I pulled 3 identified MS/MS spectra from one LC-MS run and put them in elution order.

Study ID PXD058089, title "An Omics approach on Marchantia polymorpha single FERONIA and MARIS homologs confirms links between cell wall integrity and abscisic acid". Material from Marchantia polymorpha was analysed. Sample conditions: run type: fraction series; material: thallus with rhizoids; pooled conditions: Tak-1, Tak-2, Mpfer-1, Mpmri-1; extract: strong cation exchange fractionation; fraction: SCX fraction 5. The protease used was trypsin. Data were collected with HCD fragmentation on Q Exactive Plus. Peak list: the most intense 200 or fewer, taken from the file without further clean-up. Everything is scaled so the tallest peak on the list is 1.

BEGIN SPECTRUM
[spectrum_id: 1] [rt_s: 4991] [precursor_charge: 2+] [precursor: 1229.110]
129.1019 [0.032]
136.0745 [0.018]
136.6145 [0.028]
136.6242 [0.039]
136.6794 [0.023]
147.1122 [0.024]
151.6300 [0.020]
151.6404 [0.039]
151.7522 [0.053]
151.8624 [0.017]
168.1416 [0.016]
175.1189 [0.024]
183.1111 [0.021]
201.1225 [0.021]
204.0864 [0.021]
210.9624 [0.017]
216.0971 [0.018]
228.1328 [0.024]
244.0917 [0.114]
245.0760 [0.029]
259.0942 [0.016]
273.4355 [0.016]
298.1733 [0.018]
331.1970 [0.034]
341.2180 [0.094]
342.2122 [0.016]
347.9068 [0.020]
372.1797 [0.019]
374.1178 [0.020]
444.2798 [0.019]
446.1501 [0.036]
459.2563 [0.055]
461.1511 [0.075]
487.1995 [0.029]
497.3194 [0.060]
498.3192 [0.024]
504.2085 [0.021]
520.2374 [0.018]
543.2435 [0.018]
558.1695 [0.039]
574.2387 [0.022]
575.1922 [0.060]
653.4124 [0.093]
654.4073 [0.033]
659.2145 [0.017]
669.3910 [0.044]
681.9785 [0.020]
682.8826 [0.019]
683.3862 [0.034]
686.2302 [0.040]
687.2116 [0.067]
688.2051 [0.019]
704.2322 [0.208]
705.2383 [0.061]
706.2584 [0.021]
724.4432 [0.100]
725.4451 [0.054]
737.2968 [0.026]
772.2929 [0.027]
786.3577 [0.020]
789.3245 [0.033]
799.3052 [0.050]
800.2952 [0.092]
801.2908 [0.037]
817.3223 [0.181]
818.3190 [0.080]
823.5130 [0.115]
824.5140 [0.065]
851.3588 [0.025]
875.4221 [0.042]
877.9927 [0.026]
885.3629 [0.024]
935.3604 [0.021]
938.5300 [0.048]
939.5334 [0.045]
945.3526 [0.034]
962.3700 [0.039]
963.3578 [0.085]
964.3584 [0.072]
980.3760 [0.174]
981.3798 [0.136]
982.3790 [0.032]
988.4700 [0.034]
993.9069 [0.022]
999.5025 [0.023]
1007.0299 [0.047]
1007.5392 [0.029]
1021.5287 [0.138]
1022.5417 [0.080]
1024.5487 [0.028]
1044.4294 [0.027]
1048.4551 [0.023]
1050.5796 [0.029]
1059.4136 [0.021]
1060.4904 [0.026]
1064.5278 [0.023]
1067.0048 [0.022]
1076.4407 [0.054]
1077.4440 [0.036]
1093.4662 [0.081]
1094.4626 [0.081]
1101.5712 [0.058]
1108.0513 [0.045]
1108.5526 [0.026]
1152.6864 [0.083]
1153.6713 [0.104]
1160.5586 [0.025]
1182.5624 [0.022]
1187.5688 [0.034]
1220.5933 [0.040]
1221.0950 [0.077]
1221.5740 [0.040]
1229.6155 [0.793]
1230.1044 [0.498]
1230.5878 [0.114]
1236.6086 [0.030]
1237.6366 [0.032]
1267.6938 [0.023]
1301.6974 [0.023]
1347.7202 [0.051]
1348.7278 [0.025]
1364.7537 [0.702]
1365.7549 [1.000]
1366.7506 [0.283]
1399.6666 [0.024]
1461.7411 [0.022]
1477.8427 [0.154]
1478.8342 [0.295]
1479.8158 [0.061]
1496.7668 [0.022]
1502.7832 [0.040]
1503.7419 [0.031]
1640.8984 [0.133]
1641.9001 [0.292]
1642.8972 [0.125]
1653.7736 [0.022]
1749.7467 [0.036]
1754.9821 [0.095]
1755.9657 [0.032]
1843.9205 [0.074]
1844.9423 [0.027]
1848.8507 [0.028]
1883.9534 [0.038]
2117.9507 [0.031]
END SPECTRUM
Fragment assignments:
y1 +K 147.1122
y3 +PP 341.2180
y4 +R 497.3194
y6 +GV 653.4124
y7 +A 724.4432
y8 +V 823.5130
y9 +D 938.5300
y11 +TI 1152.6864
y12 +D 1267.6938
y13 +P 1364.7537
y13++ 682.8826
y14 +L 1477.8427
y15 +Y 1640.8984
b2 +NE 244.0917
b4 +SD 446.1501
b5 +E 575.1922
b6 +E 704.2322
b7 +I 817.3223
b8 +Y 980.3760
b9 +L 1093.4662
y1-H2O 129.1019
y13-NH3 1347.7202
b5-NH3 558.1695
b6-H2O 686.2302
b6-NH3 687.2116
b7-H2O 799.3052
b7-NH3 800.2952
b8-H2O 962.3700
b8-NH3 963.3578
b9-NH3 1076.4407
a2 216.0971
a7 789.3245
prec-NH3++ 1220.5933
internal-VAG 228.1328
internal-DE 245.0760
internal-EE 259.0942
internal-DEE 374.1178
internal-ESDE 461.1511
internal-DEEI 487.1995
immonium Y 136.0745
y4 13C 498.3192
b6 13C 705.2383
y7 13C 725.4451
b7 13C 818.3190
y8 13C 824.5140
y9 13C 939.5334
b8-NH3 13C 964.3584
b8 13C 981.3798
b8 13C2 982.3790
b9-NH3 13C 1077.4440
b9 13C 1094.4626
prec-NH3++ 13C 1221.0950
y13-NH3 13C 1348.7278
y13 13C 1365.7549
y13 13C2 1366.7506
Suggested sequence: NESDEEIYLPDTIDVAGVRPPK - 0.99
Mods: none
Order not fixed by the main ion series: N1-E2, S3-D4, T12-I13, G17-V18

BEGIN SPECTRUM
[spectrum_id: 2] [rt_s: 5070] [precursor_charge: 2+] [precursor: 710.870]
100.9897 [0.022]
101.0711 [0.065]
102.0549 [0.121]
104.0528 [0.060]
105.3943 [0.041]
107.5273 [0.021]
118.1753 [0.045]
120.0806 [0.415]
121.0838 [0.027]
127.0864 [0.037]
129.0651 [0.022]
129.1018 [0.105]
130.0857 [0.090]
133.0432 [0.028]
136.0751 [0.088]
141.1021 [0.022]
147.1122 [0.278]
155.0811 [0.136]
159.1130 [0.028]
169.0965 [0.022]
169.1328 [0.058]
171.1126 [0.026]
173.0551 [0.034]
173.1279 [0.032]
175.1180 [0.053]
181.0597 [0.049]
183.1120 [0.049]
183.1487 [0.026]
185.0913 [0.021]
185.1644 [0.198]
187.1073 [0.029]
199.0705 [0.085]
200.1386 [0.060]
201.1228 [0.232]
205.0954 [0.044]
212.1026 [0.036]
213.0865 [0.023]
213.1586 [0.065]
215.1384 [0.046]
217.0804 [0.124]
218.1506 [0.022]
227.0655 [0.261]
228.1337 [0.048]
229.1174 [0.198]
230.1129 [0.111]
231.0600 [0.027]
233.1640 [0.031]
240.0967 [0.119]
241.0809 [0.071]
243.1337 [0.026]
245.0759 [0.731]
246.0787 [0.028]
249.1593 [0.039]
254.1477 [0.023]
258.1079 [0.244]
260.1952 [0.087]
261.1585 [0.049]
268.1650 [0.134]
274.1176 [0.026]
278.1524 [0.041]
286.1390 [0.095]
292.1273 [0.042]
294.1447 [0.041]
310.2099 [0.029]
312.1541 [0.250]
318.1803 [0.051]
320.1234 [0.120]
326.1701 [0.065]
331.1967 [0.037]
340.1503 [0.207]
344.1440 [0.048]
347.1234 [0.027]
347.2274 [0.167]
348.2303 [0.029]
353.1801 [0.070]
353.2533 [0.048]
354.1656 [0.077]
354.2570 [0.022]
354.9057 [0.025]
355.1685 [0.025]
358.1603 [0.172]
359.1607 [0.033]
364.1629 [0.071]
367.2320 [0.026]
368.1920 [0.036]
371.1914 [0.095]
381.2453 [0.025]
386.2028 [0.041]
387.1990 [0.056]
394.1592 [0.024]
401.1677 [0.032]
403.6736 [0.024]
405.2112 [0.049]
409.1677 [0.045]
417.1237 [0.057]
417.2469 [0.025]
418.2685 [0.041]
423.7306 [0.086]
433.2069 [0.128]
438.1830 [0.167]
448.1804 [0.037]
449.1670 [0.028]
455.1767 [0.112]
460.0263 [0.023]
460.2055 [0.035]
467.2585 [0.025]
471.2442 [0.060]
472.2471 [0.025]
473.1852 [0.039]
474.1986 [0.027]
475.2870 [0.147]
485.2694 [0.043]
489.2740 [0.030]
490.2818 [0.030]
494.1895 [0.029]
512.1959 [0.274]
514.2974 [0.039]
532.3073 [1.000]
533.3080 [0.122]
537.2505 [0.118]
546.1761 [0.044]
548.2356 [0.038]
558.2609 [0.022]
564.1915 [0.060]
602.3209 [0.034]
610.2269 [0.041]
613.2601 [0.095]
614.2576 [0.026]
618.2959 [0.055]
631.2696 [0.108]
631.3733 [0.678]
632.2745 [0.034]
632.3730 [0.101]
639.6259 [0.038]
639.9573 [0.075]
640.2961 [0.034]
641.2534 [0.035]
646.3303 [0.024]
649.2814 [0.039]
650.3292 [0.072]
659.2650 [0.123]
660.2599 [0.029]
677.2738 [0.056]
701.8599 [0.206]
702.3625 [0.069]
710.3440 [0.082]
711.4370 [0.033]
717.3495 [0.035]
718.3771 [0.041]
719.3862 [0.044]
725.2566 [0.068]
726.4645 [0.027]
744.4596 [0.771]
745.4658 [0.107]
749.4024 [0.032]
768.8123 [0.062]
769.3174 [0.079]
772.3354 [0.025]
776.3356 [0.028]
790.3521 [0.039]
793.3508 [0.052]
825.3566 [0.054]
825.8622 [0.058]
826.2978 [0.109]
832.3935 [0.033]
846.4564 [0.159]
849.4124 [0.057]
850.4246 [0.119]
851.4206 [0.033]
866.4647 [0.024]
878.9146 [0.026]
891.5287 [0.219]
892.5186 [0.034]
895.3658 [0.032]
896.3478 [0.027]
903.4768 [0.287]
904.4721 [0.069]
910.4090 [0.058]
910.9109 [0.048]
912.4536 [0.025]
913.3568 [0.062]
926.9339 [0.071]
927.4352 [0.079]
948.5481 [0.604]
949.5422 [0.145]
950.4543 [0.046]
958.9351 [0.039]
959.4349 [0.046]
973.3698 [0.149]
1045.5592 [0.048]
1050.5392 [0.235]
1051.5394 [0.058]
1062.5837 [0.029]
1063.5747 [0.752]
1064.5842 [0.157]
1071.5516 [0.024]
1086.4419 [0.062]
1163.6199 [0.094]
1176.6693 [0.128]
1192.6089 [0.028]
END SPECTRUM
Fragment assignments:
y1 +K 147.1122
y2 +L 260.1952
y3 +S 347.2274
y4 +A 418.2685
y5 +G 475.2870
y6 +G 532.3073
y7 +V 631.3733
y8 +L 744.4596
y9 +F 891.5287
y10 +G 948.5481
y11 +D 1063.5747
b2 +ED 245.0759
b3 +I 358.1603
b4 +D 473.1852
b6 +GF 677.2738
b7 +L 790.3521
y1-H2O 129.1018
y1-NH3 130.0857
y6-H2O 514.2974
y11-H2O 1045.5592
b2-H2O 227.0655
b3-H2O 340.1503
b4-H2O 455.1767
b5-H2O 512.1959
b6-H2O 659.2650
a1 102.0549
a2 217.0804
a6 649.2814
prec-H2O++ 701.8599
internal-GA-CO 101.0711
internal-GA 129.0651
internal-DG 173.0551
internal-SL-CO 173.1279
internal-SL-H2O 183.1120
internal-LV-CO 185.1644
internal-SL 201.1228
internal-GF 205.0954
internal-LV 213.1586
internal-DI 229.1174
internal-FL-CO 233.1640
internal-FL 261.1585
internal-IDG 286.1390
internal-GFL 318.1803
internal-DGF 320.1234
internal-DID 344.1440
internal-DIDG 401.1677
internal-GFLV 417.2469
internal-IDGF 433.2069
immonium F 120.0806
immonium F 13C 121.0838
b2 13C 246.0787
y3 13C 348.2303
b3 13C 359.1607
y6 13C 533.3080
y7 13C 632.3730
prec-H2O++ 13C 702.3625
y8 13C 745.4658
y11 13C 1064.5842
Suggested sequence: EDIDGFLVGGASLK - 0.99
Mods: none
Order not fixed by the main ion series: E1-D2

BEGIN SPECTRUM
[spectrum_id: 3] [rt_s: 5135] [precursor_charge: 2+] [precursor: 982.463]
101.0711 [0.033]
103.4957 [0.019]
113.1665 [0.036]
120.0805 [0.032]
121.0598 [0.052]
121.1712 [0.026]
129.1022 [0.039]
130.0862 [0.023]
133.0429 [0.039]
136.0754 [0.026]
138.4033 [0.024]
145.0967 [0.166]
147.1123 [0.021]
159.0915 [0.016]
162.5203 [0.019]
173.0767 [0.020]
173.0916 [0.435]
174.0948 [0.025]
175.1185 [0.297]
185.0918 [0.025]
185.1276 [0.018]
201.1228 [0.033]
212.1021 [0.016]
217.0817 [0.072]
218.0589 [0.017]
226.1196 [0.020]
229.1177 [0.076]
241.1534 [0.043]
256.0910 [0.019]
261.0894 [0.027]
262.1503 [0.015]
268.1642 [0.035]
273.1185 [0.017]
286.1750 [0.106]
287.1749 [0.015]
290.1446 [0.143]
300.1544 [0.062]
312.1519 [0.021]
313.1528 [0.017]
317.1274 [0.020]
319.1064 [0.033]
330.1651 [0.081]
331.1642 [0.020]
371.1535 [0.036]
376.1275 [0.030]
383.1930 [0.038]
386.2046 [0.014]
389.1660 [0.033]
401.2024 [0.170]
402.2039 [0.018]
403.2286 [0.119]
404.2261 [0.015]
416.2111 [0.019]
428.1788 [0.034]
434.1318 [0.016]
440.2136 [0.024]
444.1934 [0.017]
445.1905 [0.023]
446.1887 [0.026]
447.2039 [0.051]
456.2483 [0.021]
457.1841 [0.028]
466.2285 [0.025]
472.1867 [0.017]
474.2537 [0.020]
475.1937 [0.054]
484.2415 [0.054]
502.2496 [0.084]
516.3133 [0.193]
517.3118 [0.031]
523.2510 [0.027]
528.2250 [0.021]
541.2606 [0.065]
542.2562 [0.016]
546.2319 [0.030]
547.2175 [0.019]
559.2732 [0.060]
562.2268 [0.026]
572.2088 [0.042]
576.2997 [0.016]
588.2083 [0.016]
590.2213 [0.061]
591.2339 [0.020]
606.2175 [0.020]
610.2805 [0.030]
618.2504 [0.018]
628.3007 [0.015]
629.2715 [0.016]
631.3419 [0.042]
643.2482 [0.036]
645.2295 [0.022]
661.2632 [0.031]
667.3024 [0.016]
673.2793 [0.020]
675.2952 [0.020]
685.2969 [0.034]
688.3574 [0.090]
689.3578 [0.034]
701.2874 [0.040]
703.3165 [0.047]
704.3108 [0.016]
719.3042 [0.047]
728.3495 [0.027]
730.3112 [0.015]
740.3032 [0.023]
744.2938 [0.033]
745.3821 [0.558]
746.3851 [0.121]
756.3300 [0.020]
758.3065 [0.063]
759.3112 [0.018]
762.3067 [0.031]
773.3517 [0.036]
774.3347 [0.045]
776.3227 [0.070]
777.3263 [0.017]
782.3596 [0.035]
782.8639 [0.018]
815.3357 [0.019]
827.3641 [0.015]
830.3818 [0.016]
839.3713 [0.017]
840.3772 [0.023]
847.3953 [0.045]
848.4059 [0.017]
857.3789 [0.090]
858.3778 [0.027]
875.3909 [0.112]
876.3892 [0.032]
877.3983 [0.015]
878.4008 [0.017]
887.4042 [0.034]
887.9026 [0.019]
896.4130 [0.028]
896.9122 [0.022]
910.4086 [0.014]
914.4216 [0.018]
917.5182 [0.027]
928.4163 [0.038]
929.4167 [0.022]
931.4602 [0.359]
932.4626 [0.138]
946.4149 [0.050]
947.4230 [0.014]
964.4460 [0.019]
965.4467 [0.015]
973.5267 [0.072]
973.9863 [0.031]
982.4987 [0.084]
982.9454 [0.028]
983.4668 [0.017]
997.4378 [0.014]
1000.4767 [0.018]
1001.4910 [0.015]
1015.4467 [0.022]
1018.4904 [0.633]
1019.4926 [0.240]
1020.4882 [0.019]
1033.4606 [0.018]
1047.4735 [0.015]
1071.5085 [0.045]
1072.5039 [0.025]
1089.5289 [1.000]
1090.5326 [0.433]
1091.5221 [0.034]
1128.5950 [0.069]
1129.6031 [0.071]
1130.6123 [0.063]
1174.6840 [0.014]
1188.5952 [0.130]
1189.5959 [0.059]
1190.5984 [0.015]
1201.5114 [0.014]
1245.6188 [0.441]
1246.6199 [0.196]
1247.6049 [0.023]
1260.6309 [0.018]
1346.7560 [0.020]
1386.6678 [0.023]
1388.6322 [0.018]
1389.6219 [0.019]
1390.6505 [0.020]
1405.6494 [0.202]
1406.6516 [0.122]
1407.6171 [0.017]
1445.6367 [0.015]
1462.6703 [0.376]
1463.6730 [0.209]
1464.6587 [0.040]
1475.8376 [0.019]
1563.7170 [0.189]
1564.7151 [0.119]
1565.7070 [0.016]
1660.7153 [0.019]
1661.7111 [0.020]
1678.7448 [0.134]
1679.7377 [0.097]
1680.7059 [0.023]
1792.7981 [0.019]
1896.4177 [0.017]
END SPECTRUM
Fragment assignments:
y1 +R 175.1185
y2 +D 290.1446
y3 +L 403.2286
y4 +L 516.3133
y5 +D 631.3419
y6 +G 688.3574
y7 +G 745.3821
y8 +W 931.4602
y9 +S 1018.4904
y10 +A 1089.5289
y11 +V 1188.5952
y12 +G 1245.6188
y13 +C[Carbamidomethyl] 1405.6494
y14 +G 1462.6703
y15 +T 1563.7170
y15++ 782.3596
y16 +D 1678.7448
y17++ +L 896.4130
b2 +TA 173.0916
b3 +L 286.1750
b4 +D 401.2024
b5 +T 502.2496
b6 +G 559.2732
b7 +C[Carbamidomethyl] 719.3042
b8 +G 776.3227
b9 +V 875.3909
b11 +AS 1033.4606
y2-NH3 273.1185
y3-NH3 386.2046
y7-NH3 728.3495
y9-H2O 1000.4767
y13-NH3 1388.6322
y14-NH3 1445.6367
y15-H2O++ 773.3517
y17-H2O++ 887.4042
b3-H2O 268.1642
b4-H2O 383.1930
b5-H2O 484.2415
b6-H2O 541.2606
b7-H2O 701.2874
b8-H2O 758.3065
b9-H2O 857.3789
b10-H2O 928.4163
b11-H2O 1015.4467
a2 145.0967
a5 474.2537
a9 847.3953
internal-AL 185.1276
internal-LD-CO 201.1228
internal-DT 217.0817
internal-GC[Carbamidomethyl] 218.0589
internal-LD 229.1177
internal-ALD 300.1544
internal-LDT-H2O 312.1519
internal-C[Carbamidomethyl]GV 317.1274
internal-TGC[Carbamidomethyl] 319.1064
internal-LDT 330.1651
internal-TGC[Carbamidomethyl]G 376.1275
internal-DTGC[Carbamidomethyl] 434.1318
immonium C(cam) 133.0429
immonium W 159.0915
b2 13C 174.0948
b4 13C 402.2039
y4 13C 517.3118
y6 13C 689.3578
y7 13C 746.3851
b8-H2O 13C 759.3112
b8 13C 777.3263
y15++ 13C 782.8639
a9 13C 848.4059
b9-H2O 13C 858.3778
b9 13C 876.3892
b9 13C2 877.3983
y17-H2O++ 13C 887.9026
y17++ 13C 896.9122
b10-H2O 13C 929.4167
y8 13C 932.4626
y9 13C 1019.4926
y9 13C2 1020.4882
y10 13C 1090.5326
y11 13C 1189.5959
y11 13C2 1190.5984
y12 13C 1246.6199
y13 13C 1406.6516
y14 13C 1463.6730
y15 13C 1564.7151
y15 13C2 1565.7070
y16 13C 1679.7377
Suggested sequence: TALDTGC[Carbamidomethyl]GVASWGGDLLDR - 0.99
Mods: carbamidomethylation on C7
Order not fixed by the main ion series: T1-A2